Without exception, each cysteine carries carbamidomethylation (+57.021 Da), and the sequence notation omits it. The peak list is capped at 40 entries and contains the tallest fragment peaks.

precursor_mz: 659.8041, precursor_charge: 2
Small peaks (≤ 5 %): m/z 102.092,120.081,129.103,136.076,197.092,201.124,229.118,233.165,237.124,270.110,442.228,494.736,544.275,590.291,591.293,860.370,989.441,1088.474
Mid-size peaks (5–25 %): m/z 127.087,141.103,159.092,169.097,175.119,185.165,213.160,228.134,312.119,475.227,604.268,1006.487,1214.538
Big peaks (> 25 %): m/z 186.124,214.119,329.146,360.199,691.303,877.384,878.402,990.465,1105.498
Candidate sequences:
1) NVDLWSEDGQR	99%
Monoisotopic mass: 1317.5949 Da
Matched intensity: 74%
Cleavages seen: 8 of 10
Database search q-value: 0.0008
Observed mass: 1317.594 Da
Order not shown by the fragments: N1-V2, G9-Q10
Fragment ions: 159.092 (immonium W) | 175.119 (y1) | 186.124 (a2) | 197.092 (b2-NH3) | 201.124 (DL-CO internal) | 214.119 (b2) | 229.118 (DL internal) | 312.119 (b3-NH3) | 329.146 (b3) | 360.199 (y3) | 442.228 (b4) | 475.227 (y4) | 604.268 (y5) | 691.303 (y6) | 877.384 (y7) | 990.465 (y8) | 1088.474 (y9-NH3) | 1105.498 (y9)

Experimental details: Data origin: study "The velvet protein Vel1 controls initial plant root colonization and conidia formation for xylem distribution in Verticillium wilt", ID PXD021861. The sample material stems from Verticillium dahliae JR2. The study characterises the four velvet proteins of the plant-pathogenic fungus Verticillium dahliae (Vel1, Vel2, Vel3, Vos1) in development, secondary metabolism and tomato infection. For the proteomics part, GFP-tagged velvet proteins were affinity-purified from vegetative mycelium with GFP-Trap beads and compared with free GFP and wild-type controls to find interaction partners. Mycelium grown 72 h in potato dextrose medium; lysate GFP-Trap pull-down, glycine elution, chloroform-methanol precipitation, RapiGest, trypsin digestion, StageTip cleanup; nanoLC on PepMap C18 50 cm column, Q Exactive HF, HCD, label-free quantification. Sample details: strain: JR2; material: mycelium; medium: potato dextrose medium; time: 72 h growth; extract: GFP-Trap affinity pull-down. The proteins had been digested by trypsin. Instrument used: Q Exactive HF. These are deconvoluted peaks, so an ion of higher charge, the precursor included, can appear at its 1+ m/z.